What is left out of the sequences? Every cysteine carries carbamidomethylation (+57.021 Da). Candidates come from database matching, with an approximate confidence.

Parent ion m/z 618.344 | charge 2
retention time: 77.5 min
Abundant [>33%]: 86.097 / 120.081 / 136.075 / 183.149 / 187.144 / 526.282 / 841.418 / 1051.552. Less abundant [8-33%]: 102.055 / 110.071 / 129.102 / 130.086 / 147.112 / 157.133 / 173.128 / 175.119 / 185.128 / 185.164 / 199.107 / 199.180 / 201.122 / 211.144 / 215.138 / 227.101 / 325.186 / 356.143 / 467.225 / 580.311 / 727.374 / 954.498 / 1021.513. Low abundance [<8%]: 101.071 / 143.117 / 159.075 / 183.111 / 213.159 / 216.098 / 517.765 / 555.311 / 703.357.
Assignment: LAPINFLYER
Confidence: secure
Lower-ranked matches: nothing close
Modifications: none; Formula: C59H90N14O15; Intensity explained: 71%; Protein's organism: Nasonia vitripennis
Fragment assignments: 175.119 [y_1]; 467.225 [y_3]; 580.311 [y_4]; 727.374 [y_5]; 841.418 [y_6]; 954.498 [y_7]; 1051.552 [y_8]; 526.282 [y_8²⁺]; 185.128 [b_2]; 517.765 [y_8-NH3²⁺]; 157.133 [a_2]; 183.149 [int PI-CO]; 211.144 [int PI]; 325.186 [int PIN]; 86.097 [L/I immonium]; 102.055 [E immonium]; 120.081 [F immonium]; 136.075 [Y immonium]

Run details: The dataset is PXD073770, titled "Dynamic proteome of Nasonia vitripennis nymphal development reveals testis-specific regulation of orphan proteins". The sample originates from Nasonia vitripennis. Cleavage enzyme: trypsin. Instrument: Q Exactive HF.